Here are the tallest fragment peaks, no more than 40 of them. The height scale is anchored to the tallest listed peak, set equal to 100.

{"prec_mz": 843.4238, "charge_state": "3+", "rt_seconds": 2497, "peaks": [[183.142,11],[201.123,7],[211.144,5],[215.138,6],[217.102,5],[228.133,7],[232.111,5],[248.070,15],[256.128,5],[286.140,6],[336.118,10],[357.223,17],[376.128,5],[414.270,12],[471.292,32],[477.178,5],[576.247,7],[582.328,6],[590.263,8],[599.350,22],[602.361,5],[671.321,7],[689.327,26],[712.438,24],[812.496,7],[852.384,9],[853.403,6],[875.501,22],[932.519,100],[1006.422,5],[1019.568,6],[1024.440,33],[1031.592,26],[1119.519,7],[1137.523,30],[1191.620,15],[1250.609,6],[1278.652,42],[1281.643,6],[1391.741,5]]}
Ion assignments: {"414.270": "y4", "471.292": "y5", "599.350": "y6", "712.438": "y7", "875.501": "y8", "932.519": "y9", "1031.592": "y10", "1191.620": "y11", "1278.652": "y12", "1391.741": "y13", "215.138": "b2", "590.263": "b5", "689.327": "b6", "852.384": "b7", "1024.440": "b9", "1137.523": "b10", "1250.609": "b11", "582.328": "y6-NH3", "671.321": "b6-H2O", "1006.422": "b9-H2O", "1119.519": "b10-H2O", "201.123": "int. IS", "211.144": "int. PI", "228.133": "int. QV", "248.070": "int. C[Carbamidomethyl]S", "286.140": "int. GDL", "336.118": "int. YGD", "376.128": "int. C[Carbamidomethyl]SQ", "477.178": "int. TC[Carbamidomethyl]SQ"}
First choice: ITC[Carbamidomethyl]SQVYGDLISC[Carbamidomethyl]VGYLQGGPIK (possible, 50%) or LTC[Carbamidomethyl]SQVYGDLISC[Carbamidomethyl]VGYLQGGPIK (possible, 50%)
Mass alone cannot separate the I and L versions.

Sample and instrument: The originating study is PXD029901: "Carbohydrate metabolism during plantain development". The biological source of the sample is Musa AAB Group. Sample conditions: material: fruit pulp; extract: phenol extraction, ammonium acetate precipitation, tryptic digest. Peptides were produced with trypsin as the protease. MS/MS acquired on Q Exactive.